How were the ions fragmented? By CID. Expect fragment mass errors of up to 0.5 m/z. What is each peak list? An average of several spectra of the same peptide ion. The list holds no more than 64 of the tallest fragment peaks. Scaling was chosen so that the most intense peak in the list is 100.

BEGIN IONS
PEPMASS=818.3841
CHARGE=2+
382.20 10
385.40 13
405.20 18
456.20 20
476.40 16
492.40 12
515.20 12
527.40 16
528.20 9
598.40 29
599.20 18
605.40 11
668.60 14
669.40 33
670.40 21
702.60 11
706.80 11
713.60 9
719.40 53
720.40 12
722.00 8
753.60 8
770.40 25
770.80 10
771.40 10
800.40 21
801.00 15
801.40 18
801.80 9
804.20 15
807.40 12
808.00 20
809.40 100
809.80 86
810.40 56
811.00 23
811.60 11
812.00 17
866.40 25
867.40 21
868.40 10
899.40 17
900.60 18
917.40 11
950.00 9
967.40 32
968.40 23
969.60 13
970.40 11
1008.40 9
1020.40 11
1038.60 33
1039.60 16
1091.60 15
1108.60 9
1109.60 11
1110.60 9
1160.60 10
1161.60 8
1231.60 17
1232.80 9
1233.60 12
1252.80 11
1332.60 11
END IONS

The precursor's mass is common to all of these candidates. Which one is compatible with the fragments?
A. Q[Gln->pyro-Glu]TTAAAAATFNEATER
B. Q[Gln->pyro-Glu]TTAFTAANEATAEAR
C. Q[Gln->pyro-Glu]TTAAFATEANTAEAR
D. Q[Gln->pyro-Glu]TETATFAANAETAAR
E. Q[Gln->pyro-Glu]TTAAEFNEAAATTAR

Option: A; peptide: Q[Gln->pyro-Glu]TTAAAAATFNEATER.

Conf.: firm, 99%
Peak assignments: 405.20 is y(3) +TER; 476.40 is y(4) +A; 605.40 is y(5) +E; 719.40 is y(6) +N; 866.40 is y(7) +F; 967.40 is y(8) +T; 1038.60 is y(9) +A; 1109.60 is y(10) +A; 456.20 is b(5); 527.40 is b(6) +A; 598.40 is b(7) +A; 669.40 is b(8) +A; 770.40 is b(9) +T; 917.40 is b(10) +F; 1160.60 is b(12) +NE; 1231.60 is b(13) +A; 1332.60 is b(14) +T; 1233.60 is y(12)-18; 899.40 is b(10)-18; 809.40 is prec-18(2+); 720.40 is y(6) isotope; 968.40 is y(8) isotope; 1039.60 is y(9) isotope; 1110.60 is y(10) isotope; 1161.60 is b(12) isotope